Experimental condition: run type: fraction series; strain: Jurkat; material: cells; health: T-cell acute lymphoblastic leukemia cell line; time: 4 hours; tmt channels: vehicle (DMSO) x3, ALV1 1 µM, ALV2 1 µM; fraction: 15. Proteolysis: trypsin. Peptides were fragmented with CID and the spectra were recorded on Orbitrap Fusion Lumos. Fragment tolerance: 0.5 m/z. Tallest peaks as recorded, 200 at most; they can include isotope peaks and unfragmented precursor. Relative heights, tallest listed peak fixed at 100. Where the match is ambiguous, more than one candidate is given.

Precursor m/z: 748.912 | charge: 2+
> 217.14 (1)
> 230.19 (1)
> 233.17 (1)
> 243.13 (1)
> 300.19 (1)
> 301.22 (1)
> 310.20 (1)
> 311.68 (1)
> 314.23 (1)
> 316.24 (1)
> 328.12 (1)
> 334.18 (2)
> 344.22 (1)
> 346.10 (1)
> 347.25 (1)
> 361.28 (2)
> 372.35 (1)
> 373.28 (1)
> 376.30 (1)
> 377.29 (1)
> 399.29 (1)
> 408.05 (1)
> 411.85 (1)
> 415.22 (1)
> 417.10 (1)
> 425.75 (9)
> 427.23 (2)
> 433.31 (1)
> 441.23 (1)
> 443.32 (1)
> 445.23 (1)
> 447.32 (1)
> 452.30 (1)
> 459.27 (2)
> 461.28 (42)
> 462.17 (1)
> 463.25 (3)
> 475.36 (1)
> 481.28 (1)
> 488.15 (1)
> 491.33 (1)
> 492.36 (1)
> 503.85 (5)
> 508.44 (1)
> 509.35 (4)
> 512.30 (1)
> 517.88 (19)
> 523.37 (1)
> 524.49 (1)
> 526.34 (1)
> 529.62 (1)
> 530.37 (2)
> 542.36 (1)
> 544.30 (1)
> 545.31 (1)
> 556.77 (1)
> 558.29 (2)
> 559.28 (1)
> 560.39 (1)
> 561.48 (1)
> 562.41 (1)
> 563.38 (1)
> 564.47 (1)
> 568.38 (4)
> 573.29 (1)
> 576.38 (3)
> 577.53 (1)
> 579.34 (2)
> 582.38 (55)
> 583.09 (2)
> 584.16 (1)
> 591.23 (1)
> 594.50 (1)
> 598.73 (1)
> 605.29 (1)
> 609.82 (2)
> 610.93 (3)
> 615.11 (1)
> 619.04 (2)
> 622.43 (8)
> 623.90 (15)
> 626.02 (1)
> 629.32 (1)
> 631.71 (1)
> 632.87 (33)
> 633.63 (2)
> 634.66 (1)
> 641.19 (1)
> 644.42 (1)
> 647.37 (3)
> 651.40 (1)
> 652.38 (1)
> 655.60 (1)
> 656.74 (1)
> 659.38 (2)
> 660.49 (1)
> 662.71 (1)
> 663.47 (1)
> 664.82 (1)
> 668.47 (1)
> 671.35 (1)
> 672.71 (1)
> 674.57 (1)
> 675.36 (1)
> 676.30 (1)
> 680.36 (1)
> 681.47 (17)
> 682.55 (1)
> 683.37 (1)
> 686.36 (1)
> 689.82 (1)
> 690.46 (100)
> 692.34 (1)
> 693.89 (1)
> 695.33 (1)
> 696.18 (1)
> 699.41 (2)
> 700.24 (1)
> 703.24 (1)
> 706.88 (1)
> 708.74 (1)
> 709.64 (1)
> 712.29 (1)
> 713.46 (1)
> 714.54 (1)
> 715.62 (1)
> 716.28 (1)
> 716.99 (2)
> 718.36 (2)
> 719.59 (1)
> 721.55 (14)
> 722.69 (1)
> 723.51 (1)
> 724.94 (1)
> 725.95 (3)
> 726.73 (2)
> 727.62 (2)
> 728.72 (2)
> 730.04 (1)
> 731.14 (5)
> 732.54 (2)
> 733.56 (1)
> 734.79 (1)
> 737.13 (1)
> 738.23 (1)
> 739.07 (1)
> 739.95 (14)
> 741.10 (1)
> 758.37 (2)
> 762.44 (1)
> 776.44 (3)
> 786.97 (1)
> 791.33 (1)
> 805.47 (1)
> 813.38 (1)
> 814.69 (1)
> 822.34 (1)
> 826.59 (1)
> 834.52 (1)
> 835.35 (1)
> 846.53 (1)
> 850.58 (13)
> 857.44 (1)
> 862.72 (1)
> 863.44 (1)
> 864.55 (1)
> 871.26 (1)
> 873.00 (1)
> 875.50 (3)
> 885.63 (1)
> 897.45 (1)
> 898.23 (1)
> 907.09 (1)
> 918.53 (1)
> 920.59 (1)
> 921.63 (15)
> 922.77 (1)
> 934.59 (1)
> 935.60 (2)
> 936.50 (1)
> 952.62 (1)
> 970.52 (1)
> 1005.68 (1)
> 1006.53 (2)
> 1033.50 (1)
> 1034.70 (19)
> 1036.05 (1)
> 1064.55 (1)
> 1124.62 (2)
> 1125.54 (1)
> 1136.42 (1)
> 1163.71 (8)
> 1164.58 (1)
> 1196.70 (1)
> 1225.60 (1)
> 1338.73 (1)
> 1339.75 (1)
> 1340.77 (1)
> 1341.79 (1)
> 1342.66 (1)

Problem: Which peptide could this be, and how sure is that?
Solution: (tmt)-AAHIVEALETDV 0.99

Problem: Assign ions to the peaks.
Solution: 690.46 = b11(2+), 582.38 = b9(2+), 461.28 = b7(2+), 632.87 = b10(2+), 1034.70 = b8, 517.88 = b8(2+), 681.47 = b11-H2O(2+), 623.90 = b10-H2O(2+), 921.63 = b7, 721.55 = b5, 739.95 = parent-H2O(2+), 850.58 = b6, 425.75 = b6(2+), 622.43 = b4, 1163.71 = b9, 509.35 = b3, 576.38 = y5, 463.25 = y4, 776.44 = y7, 875.50 = y8, 647.37 = y6, 722.69 = b5 13C, 577.53 = y5 13C, 922.77 = b7 13C, 1164.58 = b9 13C

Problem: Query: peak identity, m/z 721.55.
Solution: Ion: b5. m/z: 721.55. Corresponds to the first 5 residues (AAHIV), charge 1+.

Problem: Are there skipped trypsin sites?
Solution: No site was missed.

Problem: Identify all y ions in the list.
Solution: y4, y5, y6, y7 and y8.

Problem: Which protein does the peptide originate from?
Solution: Lymphokine-activated killer T-cell-originated protein kinase (PBK, Q96KB5), residues 311 to 322.